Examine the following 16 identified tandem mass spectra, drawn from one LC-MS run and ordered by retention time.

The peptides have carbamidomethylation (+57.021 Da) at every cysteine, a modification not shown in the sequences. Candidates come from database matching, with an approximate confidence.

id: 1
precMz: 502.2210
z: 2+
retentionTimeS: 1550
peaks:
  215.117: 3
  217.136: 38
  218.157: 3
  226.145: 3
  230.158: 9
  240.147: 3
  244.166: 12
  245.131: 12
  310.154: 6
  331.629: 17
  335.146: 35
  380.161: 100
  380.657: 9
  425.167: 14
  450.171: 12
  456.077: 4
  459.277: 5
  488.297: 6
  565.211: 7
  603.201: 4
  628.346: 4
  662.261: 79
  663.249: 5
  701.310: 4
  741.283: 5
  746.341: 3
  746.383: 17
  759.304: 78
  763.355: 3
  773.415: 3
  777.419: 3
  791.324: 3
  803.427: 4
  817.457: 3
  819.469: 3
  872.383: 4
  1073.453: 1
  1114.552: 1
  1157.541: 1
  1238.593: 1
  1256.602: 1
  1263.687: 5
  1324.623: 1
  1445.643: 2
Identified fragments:
* 217.136 = a(2)
* 245.131 = b(2)
* 331.629 = y(5)²⁺
* 335.146 = y(2)
* 380.161 = y(6)²⁺
* 425.167 = internal PPDD
* 450.171 = y(3)
* 565.211 = y(4)
* 662.261 = y(5)
* 741.283 = y(6)-H2O
* 759.304 = y(6)
* 872.383 = y(7)
Proposed peptide: MLPPDDCR (0.99)
Elemental formula: C40H66N12O14S2
Monoisotopic mass: 1002.4263 Da
Precursor mass error: +1.2 ppm

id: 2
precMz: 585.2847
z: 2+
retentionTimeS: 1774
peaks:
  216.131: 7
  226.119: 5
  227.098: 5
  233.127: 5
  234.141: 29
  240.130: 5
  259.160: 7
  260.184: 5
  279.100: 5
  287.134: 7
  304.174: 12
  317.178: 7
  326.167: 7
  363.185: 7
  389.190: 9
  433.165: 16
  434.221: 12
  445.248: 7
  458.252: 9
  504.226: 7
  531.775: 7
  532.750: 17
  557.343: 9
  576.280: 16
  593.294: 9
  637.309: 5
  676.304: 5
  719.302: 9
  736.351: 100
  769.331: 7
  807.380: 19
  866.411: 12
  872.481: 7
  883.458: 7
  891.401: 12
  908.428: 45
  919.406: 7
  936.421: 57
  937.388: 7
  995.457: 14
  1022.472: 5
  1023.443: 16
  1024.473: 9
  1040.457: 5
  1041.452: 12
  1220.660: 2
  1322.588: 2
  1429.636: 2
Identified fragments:
* 216.131 = y(2)-H2O
* 234.141 = y(2)
* 304.174 = b(2)
* 363.185 = y(3)
* 434.221 = y(4)
* 458.252 = b(4)
* 576.280 = precursor-H2O²⁺
* 719.302 = b(6)-NH3
* 736.351 = b(6)
* 769.331 = y(7)
* 807.380 = b(7)
* 919.406 = b(8)-NH3
* 936.421 = b(8)
* 995.457 = y(9)-H2O
* 1023.443 = b(9)
Proposed peptide: RFPGYDAESK (0.99)
Elemental formula: C52H76N14O17
Monoisotopic mass: 1168.5513 Da
Precursor mass error: +3.0 ppm

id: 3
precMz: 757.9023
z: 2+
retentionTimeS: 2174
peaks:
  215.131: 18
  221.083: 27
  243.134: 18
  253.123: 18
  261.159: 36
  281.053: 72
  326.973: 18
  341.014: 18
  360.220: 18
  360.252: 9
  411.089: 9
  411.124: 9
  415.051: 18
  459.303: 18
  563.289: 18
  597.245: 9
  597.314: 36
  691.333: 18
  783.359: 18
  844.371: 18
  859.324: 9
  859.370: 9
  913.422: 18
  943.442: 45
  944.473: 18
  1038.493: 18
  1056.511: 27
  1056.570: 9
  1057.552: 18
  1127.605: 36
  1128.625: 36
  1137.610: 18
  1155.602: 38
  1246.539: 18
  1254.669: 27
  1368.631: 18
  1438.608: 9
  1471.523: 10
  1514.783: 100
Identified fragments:
* 261.159 = y(2)
* 459.303 = y(4)
* 844.371 = b(7)
* 943.442 = b(8)
* 1127.605 = a(10)
* 1155.602 = b(10)
* 1254.669 = b(11)
Proposed peptide: ERPVDCSVIVVNK (0.90)
Elemental formula: C64H111N19O21S
Monoisotopic mass: 1513.7923 Da
Precursor mass error: -1.5 ppm

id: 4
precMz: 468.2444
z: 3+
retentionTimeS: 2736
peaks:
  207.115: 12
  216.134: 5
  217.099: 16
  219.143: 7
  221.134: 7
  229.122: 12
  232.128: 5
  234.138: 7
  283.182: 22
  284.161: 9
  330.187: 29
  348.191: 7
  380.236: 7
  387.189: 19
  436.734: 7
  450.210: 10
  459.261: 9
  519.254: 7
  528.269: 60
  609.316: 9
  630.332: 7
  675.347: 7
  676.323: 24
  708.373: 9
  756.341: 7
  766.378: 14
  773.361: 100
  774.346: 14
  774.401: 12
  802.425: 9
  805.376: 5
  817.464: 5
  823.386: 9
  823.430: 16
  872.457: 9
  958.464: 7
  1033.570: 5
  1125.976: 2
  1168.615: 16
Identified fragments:
* 207.115 = a(2)
* 217.099 = b(2)-H2O
* 330.187 = b(3)-H2O
* 348.191 = b(3)
* 387.189 = y(7)²⁺
* 450.210 = y(4)
* 528.269 = y(10)²⁺
* 756.341 = y(7)-NH3
* 773.361 = y(7)
* 958.464 = y(9)
* 1168.615 = y(11)
Proposed peptide: FSLPGKPPESMGR (0.90)
Elemental formula: C62H99N17O18S
Monoisotopic mass: 1401.7075 Da
Precursor mass error: +2.8 ppm

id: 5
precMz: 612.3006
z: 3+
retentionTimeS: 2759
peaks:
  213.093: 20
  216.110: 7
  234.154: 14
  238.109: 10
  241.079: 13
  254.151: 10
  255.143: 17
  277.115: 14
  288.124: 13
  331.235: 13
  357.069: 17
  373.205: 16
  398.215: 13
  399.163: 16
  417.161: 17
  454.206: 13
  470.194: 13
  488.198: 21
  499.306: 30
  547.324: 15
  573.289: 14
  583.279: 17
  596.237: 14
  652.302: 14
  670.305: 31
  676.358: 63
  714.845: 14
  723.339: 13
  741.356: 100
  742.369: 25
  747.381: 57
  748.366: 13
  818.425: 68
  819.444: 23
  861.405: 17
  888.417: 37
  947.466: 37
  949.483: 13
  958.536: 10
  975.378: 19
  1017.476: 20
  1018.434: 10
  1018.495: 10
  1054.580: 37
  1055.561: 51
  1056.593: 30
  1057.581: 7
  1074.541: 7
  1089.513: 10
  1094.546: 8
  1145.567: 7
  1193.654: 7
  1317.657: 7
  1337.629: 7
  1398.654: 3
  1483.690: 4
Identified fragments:
* 331.235 = y(3)
* 417.161 = internal AETD
* 583.279 = b(6)
* 652.302 = b(7)-H2O
* 670.305 = b(7)
* 676.358 = y(6)
* 723.339 = b(8)-H2O
* 741.356 = b(8)
* 747.381 = y(7)
* 818.425 = y(8)
* 888.417 = b(9)
* 947.466 = y(9)
* 1017.476 = b(10)
* 1094.546 = y(10)
Proposed peptide: KGPDGQSAFEAAETDAIK (0.90)
Elemental formula: C78H123N21O30
Monoisotopic mass: 1833.8745 Da
Precursor mass error: +3.0 ppm

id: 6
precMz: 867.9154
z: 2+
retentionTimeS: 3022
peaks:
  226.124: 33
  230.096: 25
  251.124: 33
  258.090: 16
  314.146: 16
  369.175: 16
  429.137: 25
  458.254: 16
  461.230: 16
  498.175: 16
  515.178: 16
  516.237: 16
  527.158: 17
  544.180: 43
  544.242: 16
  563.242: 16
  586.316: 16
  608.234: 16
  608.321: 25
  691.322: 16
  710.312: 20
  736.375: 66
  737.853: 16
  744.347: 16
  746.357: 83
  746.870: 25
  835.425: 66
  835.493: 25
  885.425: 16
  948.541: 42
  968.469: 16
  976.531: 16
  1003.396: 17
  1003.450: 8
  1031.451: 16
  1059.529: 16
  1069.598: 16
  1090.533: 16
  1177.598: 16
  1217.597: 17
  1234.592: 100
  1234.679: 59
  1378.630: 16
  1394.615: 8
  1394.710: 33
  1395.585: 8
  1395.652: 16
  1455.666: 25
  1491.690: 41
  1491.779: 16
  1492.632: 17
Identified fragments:
* 544.180 = internal PCGND
* 608.321 = y(5)
* 736.375 = y(6)
* 737.853 = y(13)-NH3²⁺
* 746.357 = y(13)²⁺
* 835.425 = y(7)
* 948.541 = y(8)
* 1177.598 = y(10)
* 1217.597 = y(11)-NH3
* 1491.690 = y(13)
Proposed peptide: GSVPCGNDIVQFSAQR (0.90)
Elemental formula: C72H115N23O25S
Monoisotopic mass: 1733.8155 Da
Precursor mass error: +0.4 ppm

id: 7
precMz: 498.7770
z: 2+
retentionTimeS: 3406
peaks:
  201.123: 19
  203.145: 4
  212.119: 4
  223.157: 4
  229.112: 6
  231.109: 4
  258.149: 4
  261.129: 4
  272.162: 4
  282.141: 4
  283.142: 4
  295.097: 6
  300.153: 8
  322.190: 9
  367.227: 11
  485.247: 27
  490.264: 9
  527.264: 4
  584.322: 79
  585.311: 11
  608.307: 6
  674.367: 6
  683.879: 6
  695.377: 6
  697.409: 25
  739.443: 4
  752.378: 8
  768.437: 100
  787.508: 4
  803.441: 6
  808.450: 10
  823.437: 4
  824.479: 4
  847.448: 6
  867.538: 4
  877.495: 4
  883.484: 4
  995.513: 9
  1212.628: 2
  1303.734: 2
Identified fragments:
* 201.123 = a(2)
* 272.162 = a(3)
* 282.141 = b(3)-H2O
* 300.153 = b(3)
* 322.190 = y(2)
* 485.247 = y(3)
* 490.264 = precursor-NH3²⁺
* 584.322 = y(4)
* 697.409 = y(5)
* 768.437 = y(6)
Proposed peptide: EVAIVYFR (0.99)
Elemental formula: C48H73N11O12
Monoisotopic mass: 995.5440 Da
Precursor mass error: -4.6 ppm

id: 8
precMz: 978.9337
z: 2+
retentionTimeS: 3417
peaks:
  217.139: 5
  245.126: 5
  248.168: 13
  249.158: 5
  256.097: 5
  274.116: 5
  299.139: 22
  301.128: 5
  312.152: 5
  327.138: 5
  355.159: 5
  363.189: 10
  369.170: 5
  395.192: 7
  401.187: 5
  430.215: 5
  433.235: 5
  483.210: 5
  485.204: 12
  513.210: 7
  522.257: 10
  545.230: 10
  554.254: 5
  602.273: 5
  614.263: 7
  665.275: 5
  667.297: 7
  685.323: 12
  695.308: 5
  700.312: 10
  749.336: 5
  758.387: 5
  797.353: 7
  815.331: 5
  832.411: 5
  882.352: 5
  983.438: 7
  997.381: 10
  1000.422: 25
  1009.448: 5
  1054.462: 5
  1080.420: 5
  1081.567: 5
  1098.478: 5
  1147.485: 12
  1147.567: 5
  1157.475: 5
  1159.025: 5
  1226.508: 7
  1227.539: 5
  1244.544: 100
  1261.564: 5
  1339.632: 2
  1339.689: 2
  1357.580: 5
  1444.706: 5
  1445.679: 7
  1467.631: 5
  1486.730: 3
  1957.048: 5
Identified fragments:
* 245.126 = internal PF
* 299.139 = a(2)
* 327.138 = b(2)
* 363.189 = y(3)
* 614.263 = y(11)-NH3²⁺
* 695.308 = b(6)-H2O
* 700.312 = y(6)
* 815.331 = y(7)
* 1000.422 = y(9)
* 1147.485 = y(10)
* 1227.539 = y(11)-NH3
* 1244.544 = y(11)
* 1339.632 = y(12)-H2O
Proposed peptide: YYGESLPFGQDSYSDTK (0.90)
Elemental formula: C88H121N19O32
Monoisotopic mass: 1955.8425 Da
Precursor mass error: +5.3 ppm

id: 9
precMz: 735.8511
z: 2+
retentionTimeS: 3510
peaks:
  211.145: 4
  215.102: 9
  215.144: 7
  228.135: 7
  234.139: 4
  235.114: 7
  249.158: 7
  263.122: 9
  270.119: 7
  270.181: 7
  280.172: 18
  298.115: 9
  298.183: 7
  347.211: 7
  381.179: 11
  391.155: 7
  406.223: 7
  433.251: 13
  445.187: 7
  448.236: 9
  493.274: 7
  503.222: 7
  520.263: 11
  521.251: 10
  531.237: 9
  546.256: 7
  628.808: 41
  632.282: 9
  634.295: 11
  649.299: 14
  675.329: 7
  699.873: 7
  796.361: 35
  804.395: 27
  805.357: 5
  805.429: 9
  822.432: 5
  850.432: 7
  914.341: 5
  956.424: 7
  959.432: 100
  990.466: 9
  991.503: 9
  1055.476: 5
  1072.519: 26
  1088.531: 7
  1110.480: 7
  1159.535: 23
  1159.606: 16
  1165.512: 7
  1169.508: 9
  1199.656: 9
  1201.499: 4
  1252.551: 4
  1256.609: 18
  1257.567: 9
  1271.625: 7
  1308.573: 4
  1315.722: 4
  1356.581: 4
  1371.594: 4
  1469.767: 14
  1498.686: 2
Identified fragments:
* 215.102 = b(2)
* 381.179 = b(4)-H2O
* 503.222 = y(4)-NH3
* 520.263 = y(4)
* 628.808 = y(10)²⁺
* 632.282 = y(5)-NH3
* 649.299 = y(5)
* 675.329 = b(6)
* 796.361 = y(6)
* 804.395 = b(7)-H2O
* 959.432 = y(7)
* 1055.476 = y(8)-NH3
* 1072.519 = y(8)
* 1159.535 = y(9)
* 1256.609 = y(10)
Proposed peptide: VDPSLYFENCVK (0.99)
Elemental formula: C66H99N15O21S
Monoisotopic mass: 1469.6861 Da
Precursor mass error: +1.1 ppm

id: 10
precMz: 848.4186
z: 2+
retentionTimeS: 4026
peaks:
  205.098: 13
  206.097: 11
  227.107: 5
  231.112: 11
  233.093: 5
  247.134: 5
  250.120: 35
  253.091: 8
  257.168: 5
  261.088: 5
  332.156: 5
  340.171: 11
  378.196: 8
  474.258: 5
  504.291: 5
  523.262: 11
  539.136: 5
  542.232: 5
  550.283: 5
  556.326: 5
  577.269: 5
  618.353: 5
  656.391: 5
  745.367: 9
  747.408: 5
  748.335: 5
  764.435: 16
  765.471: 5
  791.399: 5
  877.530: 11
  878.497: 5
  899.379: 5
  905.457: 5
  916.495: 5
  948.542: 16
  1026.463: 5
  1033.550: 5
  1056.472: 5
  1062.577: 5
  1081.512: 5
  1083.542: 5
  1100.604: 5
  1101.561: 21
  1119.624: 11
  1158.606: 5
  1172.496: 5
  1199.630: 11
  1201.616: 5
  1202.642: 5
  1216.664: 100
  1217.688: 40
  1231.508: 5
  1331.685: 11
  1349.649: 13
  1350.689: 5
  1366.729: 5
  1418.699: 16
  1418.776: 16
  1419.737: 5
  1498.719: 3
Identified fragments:
* 250.120 = a(2)
* 261.088 = b(2)-NH3
* 747.408 = y(6)-NH3
* 764.435 = y(6)
* 791.399 = y(14)²⁺
* 877.530 = y(7)
* 948.542 = y(8)
* 1062.577 = y(9)
* 1119.624 = y(10)
* 1199.630 = y(11)-NH3
* 1216.664 = y(11)
* 1331.685 = y(12)
* 1418.699 = y(13)
Proposed peptide: NYSDPGNAIFLESIR (0.99)
Elemental formula: C75H114N20O25
Monoisotopic mass: 1694.8264 Da
Precursor mass error: -2.2 ppm

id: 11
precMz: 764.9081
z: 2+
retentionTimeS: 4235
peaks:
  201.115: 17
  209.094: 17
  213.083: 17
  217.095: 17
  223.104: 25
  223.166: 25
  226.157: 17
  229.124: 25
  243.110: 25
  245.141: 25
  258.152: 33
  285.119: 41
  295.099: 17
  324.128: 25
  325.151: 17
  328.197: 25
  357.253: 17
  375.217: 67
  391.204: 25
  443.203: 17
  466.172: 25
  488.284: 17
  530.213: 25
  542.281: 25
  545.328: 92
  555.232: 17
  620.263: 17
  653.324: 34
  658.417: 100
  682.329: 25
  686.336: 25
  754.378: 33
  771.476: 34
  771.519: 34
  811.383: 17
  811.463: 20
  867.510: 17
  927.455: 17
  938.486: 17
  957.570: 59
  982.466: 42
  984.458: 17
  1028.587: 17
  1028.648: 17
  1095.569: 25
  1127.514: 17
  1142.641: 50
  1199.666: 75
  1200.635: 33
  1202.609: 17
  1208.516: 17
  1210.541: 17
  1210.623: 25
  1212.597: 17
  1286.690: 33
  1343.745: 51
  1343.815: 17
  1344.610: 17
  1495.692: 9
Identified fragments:
* 243.110 = b(3)
* 375.217 = y(3)
* 545.328 = y(5)
* 658.417 = y(6)
* 957.570 = y(8)
* 1028.587 = y(9)
* 1142.641 = y(11)
* 1199.666 = y(12)
* 1286.690 = y(13)
* 1343.745 = y(14)
Proposed peptide: GQGSGGGAWIIGIVEK (0.99)
Elemental formula: C68H109N19O21
Monoisotopic mass: 1527.8045 Da
Precursor mass error: -1.9 ppm

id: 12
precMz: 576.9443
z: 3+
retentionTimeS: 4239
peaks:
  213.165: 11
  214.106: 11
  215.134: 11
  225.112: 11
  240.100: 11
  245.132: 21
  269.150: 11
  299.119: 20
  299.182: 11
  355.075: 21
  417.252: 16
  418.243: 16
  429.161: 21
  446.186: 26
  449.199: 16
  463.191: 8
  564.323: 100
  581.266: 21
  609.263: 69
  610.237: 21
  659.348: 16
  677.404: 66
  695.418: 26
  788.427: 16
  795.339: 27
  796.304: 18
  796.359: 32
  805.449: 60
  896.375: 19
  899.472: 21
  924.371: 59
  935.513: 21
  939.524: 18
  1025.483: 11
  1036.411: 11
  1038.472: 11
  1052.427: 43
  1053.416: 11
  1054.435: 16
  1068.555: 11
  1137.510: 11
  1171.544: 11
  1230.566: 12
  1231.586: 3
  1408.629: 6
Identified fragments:
* 417.252 = y(3)
* 429.161 = b(3)-NH3
* 446.186 = b(3)
* 564.323 = y(4)
* 609.263 = b(4)
* 677.404 = y(5)
* 788.427 = y(6)-NH3
* 795.339 = b(5)
* 805.449 = y(6)
* 896.375 = a(6)
* 924.371 = b(6)
* 1052.427 = b(7)
* 1408.629 = b(10)-NH3
Proposed peptide: CREYWEQLFLER (0.99)
Elemental formula: C78H113N21O22S
Monoisotopic mass: 1727.8090 Da
Precursor mass error: +1.2 ppm

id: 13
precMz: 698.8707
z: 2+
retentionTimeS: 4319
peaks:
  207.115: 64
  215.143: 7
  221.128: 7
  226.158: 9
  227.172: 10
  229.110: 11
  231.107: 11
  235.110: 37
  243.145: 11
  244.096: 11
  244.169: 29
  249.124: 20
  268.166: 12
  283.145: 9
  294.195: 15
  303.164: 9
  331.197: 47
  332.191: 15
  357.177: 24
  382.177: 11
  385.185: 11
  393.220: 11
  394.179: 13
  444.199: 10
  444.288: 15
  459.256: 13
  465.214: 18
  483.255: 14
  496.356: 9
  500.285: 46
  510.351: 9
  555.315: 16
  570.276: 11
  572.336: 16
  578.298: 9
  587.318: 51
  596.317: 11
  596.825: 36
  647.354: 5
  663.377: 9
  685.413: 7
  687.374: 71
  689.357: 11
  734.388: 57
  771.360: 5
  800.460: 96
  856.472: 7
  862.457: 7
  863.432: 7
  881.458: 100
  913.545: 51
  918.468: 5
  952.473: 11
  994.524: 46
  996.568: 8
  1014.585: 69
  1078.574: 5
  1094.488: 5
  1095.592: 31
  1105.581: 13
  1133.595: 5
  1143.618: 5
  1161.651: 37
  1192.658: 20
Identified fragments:
* 332.191 = y(3)
* 382.177 = internal FFS
* 385.185 = b(4)-H2O
* 483.255 = y(5)-NH3
* 500.285 = y(5)
* 587.318 = y(6)
* 596.825 = y(11)²⁺
* 734.388 = y(7)
* 881.458 = y(8)
* 1078.574 = y(10)-NH3
* 1095.592 = y(10)
Proposed peptide: GFPTIFFSPAGQK (0.99)
Elemental formula: C68H97N15O17
Monoisotopic mass: 1395.7187 Da
Precursor mass error: +5.8 ppm

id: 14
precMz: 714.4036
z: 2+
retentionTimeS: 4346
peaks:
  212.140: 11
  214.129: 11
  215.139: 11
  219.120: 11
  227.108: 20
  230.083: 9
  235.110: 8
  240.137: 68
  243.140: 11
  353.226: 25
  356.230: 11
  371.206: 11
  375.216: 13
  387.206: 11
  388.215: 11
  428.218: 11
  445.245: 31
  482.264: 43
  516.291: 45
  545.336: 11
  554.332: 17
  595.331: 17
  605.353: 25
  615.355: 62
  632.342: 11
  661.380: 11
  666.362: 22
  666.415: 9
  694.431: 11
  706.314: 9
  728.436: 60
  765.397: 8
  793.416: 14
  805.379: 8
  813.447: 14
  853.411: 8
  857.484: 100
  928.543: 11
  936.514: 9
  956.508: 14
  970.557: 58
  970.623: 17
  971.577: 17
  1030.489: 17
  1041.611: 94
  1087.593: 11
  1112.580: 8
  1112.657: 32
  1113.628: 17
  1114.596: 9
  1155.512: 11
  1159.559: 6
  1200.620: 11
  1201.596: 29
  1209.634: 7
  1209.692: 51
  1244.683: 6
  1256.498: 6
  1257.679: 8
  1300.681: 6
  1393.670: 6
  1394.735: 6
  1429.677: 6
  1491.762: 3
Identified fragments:
* 371.206 = y(4)-NH3
* 387.206 = b(4)
* 428.218 = y(5)-NH3
* 445.245 = y(5)
* 482.264 = internal PAALE
* 516.291 = y(6)
* 605.353 = y(13)²⁺
* 615.355 = y(7)
* 728.436 = y(8)
* 813.447 = b(8)
* 857.484 = y(9)
* 970.557 = y(10)
* 1041.611 = y(11)
* 1112.657 = y(12)
* 1209.692 = y(13)
Proposed peptide: AFPAALELVAGGGVR (0.99)
Elemental formula: C65H106N18O18
Monoisotopic mass: 1426.7932 Da
Precursor mass error: -0.4 ppm

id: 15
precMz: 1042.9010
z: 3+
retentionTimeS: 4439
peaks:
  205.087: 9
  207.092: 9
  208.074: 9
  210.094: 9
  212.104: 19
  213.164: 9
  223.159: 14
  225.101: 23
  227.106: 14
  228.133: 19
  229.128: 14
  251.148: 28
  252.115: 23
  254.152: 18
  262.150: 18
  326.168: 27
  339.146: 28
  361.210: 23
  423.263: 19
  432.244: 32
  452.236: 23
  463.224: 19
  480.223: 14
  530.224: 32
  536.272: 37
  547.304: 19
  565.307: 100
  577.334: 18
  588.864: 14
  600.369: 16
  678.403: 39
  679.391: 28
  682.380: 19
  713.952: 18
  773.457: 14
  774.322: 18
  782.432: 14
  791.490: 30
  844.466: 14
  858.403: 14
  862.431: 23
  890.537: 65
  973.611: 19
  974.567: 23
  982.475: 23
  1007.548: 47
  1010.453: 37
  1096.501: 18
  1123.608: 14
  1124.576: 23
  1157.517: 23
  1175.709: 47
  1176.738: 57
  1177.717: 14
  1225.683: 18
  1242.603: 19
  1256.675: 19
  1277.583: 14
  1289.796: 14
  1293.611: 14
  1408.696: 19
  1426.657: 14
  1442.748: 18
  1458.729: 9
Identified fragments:
* 326.168 = internal PEV
* 361.210 = y(3)
* 432.244 = y(4)
* 547.304 = b(5)-H2O
* 565.307 = b(5)
* 678.403 = b(6)
* 682.380 = y(6)
* 773.457 = b(7)-H2O
* 791.490 = b(7)
* 890.537 = b(8)
* 974.567 = b(9)-NH3
* 1007.548 = y(9)
* 1175.709 = b(11)
Proposed peptide: ILSHNILVTLAIHFPSDFTPEVHIAVDK (0.90)
Elemental formula: C146H228N36O40
Monoisotopic mass: 3125.6914 Da
Precursor mass error: -3.3 ppm

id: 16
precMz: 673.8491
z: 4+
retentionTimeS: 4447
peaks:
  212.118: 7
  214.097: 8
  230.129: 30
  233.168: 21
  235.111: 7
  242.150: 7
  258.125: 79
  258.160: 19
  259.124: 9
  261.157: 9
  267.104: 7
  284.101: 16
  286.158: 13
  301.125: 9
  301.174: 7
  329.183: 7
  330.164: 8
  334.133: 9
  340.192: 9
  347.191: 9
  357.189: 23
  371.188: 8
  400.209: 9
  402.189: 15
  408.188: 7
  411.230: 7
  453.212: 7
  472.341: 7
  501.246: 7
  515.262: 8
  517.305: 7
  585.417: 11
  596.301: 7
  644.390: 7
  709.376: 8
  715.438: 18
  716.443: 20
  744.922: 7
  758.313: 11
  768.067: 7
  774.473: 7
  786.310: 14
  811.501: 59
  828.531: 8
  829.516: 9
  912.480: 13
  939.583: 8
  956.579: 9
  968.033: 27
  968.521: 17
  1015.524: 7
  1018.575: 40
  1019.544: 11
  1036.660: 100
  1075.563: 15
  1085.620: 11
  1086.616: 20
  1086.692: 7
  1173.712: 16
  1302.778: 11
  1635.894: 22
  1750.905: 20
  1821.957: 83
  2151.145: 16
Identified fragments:
* 230.129 = a(2)
* 258.125 = b(2)
* 258.160 = internal WV-CO
* 286.158 = internal WV
* 329.183 = internal NTL
* 357.189 = b(3)
* 501.246 = internal VWNT
* 515.262 = internal WNTL
* 585.417 = y(5)
* 744.922 = y(13)²⁺
* 811.501 = y(7)
* 939.583 = y(8)
* 968.033 = y(17)²⁺
* 1036.660 = y(9)
* 1075.563 = y(19)²⁺
* 1173.712 = y(10)
* 1302.778 = y(11)
* 1635.894 = y(14)
* 1750.905 = y(15)
* 1821.957 = y(16)
Proposed peptide: AWVWNTLADFADEHPKPELLAIR (0.99)
Elemental formula: C126H186N32O34
Monoisotopic mass: 2691.3809 Da
Precursor mass error: -5.1 ppm

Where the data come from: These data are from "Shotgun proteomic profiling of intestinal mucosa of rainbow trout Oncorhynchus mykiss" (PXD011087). The material is from Oncorhynchus mykiss. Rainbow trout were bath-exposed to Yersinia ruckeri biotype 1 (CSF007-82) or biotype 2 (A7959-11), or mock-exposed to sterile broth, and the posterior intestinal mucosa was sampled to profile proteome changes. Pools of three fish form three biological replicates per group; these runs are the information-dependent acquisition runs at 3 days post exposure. Sample conditions: material: posterior intestinal mucosa; treatment: Yersinia ruckeri biotype 1 (CSF007-82) bath exposure; time: 3 days post exposure; extract: FASP tryptic digest. Peptides were produced with trypsin as the protease. These spectra were measured on TripleTOF 5600.